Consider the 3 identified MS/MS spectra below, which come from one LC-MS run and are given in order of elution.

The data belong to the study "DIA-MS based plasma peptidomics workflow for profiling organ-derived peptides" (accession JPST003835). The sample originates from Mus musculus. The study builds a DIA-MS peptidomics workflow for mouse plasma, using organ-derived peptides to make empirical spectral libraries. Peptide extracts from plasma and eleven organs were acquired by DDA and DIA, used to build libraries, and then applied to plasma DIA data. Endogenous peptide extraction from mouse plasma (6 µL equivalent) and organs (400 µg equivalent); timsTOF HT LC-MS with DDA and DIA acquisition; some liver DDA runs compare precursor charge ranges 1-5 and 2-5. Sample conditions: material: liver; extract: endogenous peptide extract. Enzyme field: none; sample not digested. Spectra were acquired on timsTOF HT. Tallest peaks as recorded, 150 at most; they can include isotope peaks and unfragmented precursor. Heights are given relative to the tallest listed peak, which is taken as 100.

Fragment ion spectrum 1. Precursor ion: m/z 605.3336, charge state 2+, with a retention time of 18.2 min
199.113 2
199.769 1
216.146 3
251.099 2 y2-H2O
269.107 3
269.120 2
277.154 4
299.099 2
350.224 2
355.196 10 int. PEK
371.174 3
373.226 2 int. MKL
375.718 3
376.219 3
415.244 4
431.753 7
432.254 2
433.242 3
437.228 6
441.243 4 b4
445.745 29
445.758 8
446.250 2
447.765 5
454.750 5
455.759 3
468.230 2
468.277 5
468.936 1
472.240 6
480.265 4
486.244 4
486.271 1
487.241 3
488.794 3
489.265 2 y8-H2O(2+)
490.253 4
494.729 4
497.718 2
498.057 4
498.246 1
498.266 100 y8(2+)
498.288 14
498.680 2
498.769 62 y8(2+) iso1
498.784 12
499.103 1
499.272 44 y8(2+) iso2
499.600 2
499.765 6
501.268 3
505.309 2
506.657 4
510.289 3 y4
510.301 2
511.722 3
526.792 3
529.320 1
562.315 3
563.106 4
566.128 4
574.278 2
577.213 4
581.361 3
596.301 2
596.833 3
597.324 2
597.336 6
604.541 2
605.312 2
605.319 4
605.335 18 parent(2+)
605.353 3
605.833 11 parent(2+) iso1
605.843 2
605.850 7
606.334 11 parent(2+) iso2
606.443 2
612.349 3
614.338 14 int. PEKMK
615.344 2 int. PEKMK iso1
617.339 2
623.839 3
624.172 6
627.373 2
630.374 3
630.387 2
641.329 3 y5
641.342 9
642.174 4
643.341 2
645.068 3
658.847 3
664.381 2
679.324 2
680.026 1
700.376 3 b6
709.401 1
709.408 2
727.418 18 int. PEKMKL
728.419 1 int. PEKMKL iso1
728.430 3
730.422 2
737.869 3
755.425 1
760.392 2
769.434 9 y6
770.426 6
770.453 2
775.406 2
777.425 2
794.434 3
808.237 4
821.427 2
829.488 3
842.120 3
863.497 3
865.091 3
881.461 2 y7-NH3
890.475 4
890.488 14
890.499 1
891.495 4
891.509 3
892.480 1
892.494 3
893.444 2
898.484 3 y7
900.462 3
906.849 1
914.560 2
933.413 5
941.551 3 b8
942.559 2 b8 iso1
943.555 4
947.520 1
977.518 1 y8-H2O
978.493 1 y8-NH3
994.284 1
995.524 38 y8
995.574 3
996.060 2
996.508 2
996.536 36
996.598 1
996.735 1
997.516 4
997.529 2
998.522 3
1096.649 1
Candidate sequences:
#1 TIPEKMKLYS	near certain
Mods: none
Calculated monoisotopic mass: 1208.6475 Da
Explained intensity: 45%
Bond coverage: 6 of 9
Source protein: Glutathione S-transferase Mu 1 (Gstm1, P10649)
Position in protein: 130-139
Taxon: Mus musculus

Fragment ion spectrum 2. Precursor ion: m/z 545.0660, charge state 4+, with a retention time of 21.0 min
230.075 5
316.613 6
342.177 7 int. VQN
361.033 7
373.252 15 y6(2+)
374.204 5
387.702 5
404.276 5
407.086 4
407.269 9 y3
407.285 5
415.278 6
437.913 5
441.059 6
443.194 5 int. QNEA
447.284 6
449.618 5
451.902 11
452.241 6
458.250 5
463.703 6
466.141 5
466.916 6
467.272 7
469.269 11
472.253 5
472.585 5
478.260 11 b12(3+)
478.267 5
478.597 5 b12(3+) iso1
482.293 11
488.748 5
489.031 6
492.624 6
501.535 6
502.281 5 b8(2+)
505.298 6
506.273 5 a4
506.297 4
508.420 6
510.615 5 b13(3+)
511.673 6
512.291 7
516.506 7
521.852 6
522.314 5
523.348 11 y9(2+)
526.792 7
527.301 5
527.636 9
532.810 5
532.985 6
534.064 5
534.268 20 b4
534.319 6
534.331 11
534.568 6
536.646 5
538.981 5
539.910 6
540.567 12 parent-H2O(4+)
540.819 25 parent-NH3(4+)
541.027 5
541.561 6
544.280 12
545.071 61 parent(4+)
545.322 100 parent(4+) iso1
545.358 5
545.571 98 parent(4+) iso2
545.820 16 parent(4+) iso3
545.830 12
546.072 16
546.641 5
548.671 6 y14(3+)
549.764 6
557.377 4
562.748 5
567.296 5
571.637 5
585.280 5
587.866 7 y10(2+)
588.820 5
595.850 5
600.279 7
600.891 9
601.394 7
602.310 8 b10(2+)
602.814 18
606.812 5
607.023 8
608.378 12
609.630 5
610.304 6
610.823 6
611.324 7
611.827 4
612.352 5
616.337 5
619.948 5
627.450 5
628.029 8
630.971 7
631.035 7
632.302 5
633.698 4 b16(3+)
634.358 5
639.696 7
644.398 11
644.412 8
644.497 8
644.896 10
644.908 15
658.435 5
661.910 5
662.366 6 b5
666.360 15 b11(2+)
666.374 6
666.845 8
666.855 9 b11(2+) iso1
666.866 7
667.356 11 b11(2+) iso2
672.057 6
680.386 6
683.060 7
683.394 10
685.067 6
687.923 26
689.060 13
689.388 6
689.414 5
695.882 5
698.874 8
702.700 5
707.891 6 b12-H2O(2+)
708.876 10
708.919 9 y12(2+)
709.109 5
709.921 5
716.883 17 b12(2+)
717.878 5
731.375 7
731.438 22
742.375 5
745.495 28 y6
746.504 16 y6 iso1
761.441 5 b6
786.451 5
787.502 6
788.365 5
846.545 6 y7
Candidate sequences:
#1 RVYDKVQNEAKTPLKKFL	near certain
Mods: none
Calculated monoisotopic mass: 2176.2368 Da
Explained intensity: 41%
Bond coverage: 11 of 17
Source protein: Long-chain-fatty-acid--CoA ligase 5 (Acsl5, Q8JZR0)
Position in protein: 357-374
Taxon: Mus musculus

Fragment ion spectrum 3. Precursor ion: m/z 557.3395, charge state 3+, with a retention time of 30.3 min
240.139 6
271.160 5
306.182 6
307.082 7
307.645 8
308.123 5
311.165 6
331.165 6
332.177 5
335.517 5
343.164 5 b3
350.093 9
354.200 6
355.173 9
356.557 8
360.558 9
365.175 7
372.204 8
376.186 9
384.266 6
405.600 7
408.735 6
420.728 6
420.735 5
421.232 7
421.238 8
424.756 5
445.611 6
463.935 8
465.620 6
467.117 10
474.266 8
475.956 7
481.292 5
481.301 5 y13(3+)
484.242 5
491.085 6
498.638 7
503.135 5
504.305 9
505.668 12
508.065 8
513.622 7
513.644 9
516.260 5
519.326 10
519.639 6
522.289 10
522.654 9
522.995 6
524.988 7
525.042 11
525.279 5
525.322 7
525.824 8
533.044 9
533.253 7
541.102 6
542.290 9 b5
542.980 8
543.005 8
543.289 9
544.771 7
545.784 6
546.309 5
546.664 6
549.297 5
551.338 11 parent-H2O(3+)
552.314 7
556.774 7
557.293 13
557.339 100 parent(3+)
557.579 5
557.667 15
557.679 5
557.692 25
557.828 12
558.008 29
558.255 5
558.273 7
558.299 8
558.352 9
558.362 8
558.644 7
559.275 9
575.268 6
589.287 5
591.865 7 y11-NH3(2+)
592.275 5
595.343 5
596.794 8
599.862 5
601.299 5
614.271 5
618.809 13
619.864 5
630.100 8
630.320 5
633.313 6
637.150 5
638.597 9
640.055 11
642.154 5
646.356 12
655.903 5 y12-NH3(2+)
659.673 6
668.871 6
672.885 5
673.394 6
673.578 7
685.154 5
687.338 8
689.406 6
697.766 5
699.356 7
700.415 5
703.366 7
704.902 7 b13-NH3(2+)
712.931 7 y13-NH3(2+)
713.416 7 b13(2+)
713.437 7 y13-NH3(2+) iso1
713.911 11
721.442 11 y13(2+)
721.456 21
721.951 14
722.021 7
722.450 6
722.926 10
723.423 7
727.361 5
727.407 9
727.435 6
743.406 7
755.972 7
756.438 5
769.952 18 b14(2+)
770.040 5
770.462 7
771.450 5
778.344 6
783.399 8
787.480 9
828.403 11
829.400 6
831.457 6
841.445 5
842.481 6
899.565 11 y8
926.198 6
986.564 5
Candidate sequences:
#1 DLNKAKTLGQRLSLL	very likely
Mods: none
Calculated monoisotopic mass: 1668.9887 Da
Explained intensity: 17%
Bond coverage: 6 of 14
Source protein: Trifunctional enzyme subunit beta, mitochondrial (Hadhb, Q99JY0)
Position in protein: 186-200
Taxon: Mus musculus